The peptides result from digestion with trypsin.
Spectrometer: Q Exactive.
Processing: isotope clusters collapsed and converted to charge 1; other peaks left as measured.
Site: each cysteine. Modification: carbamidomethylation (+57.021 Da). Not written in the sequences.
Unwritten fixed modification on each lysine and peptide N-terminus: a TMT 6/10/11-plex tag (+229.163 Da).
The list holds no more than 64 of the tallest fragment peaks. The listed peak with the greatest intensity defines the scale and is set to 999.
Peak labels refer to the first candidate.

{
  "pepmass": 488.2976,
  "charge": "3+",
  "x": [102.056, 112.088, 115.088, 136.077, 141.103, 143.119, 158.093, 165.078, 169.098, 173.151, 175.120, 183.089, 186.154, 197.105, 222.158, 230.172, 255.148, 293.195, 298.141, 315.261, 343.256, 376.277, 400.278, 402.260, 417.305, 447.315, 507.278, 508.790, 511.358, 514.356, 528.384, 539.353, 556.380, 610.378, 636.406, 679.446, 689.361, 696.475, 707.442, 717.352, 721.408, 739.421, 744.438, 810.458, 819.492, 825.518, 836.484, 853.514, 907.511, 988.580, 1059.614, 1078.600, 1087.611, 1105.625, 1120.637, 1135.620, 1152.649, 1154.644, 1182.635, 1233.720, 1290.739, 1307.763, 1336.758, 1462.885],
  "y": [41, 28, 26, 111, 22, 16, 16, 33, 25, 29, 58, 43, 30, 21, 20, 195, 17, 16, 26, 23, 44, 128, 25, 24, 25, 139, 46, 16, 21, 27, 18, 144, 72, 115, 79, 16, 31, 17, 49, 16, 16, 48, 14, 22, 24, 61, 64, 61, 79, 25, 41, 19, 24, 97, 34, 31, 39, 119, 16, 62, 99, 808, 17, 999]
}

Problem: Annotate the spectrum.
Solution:
102.056 → immonium E
112.088 → immonium R-NH3
136.077 → immonium Y
230.172 → whole tag
298.141 → internal PAE
315.261 → a1
343.256 → b1
376.277 → y1
400.278 → b2
447.315 → y2
508.790 → b7^2
528.384 → a3
539.353 → b3-NH3
556.380 → b3
610.378 → y3
636.406 → b4-NH3
707.442 → b5-NH3
721.408 → y4-H2O
739.421 → y4
810.458 → y5
825.518 → a6
836.484 → b6-NH3
853.514 → b6
907.511 → y6
1059.614 → a8
1087.611 → b8
1120.637 → y8
1462.885 → precursor

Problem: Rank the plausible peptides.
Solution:
  LGRPAEYAK [0.99]

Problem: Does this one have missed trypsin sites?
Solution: No missed cleavages.

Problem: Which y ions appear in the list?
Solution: y1, y2, y3, y4, y5, y6 and y8.